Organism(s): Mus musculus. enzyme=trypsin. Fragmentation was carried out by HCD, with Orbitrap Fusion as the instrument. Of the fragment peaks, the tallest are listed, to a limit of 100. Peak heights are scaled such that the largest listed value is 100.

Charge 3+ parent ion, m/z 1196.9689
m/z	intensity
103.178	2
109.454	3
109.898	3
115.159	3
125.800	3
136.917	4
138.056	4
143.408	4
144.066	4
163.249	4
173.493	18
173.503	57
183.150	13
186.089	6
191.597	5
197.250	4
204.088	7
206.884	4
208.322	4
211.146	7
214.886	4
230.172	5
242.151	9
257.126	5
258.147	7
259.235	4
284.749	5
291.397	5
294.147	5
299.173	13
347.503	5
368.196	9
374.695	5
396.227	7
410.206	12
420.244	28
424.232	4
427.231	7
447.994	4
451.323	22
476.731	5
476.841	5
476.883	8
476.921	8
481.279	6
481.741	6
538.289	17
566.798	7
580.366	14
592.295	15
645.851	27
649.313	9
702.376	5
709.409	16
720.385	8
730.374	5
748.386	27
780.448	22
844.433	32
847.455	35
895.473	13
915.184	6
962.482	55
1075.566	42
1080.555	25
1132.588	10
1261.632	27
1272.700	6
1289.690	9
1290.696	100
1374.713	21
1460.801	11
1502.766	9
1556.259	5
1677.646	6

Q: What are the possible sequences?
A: [TMTpro]-N[Deamidated]GDGVVDIGELQQGLQSLGIPLGQDAEEK[TMTpro]
Est. probability: 99%

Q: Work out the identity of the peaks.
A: y1 +K[TMTpro] at 451.323, y2 +E at 580.366, y3 +E at 709.409, y4 +A at 780.448, y5 +D at 895.473, y7 +GQ at 1080.555, y9 +PL at 1290.696, y9++ at 645.851, y11 +GI at 1460.801, b1 +[TMTpro]-N[Deamidated] at 420.244, b3 +GD at 592.295, b4 +G at 649.313, b5 +V at 748.386, b6 +V at 847.455, b7 +D at 962.482, b8 +I at 1075.566, b9 +G at 1132.588, b10 +E at 1261.632, b11 +L at 1374.713, b12 +Q at 1502.766, b5-H2O at 730.374, a5 at 720.385, internal-IP-CO at 183.150, internal-QG at 186.089, internal-IP at 211.146, internal-LQ at 242.151, internal-QQ at 257.126, internal-SLG at 258.147, internal-QGL at 299.173, internal-PLGQ at 396.227, internal-LQQG at 427.231

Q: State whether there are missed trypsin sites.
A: The peptide contains none.